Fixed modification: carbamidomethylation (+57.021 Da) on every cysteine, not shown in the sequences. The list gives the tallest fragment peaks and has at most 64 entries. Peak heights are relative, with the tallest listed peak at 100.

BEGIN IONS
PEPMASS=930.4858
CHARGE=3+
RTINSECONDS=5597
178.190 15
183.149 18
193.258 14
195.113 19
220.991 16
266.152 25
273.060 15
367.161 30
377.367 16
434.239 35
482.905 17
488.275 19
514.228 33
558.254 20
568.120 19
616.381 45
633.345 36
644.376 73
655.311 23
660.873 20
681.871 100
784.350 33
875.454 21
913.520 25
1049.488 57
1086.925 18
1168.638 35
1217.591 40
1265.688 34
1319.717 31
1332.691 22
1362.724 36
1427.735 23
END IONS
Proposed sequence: EPPPAYEPPAPAPLPPPSAPSLQPSR[+0.9840]K
P(correct): 40%
Runners-up: none
Fragment assignments: 195.11: int(PP), 266.15: int(PPA), 434.24: int(PPAPA), 488.28: y4, 558.25: int(PPAYE), 633.35: y12^2+, 655.31: b6, 681.87: y13^2+, 784.35: b7, 913.52: y8, 1049.49: b10, 1168.64: y11, 1217.59: b12, 1265.69: y12, 1362.72: y13, 1427.74: b14

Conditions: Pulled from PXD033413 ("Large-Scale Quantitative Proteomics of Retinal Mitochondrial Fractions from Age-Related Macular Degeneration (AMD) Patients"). organism=Homo sapiens. The peptides come from proteins digested with trypsin. For these measurements the instrument was Orbitrap Fusion Lumos.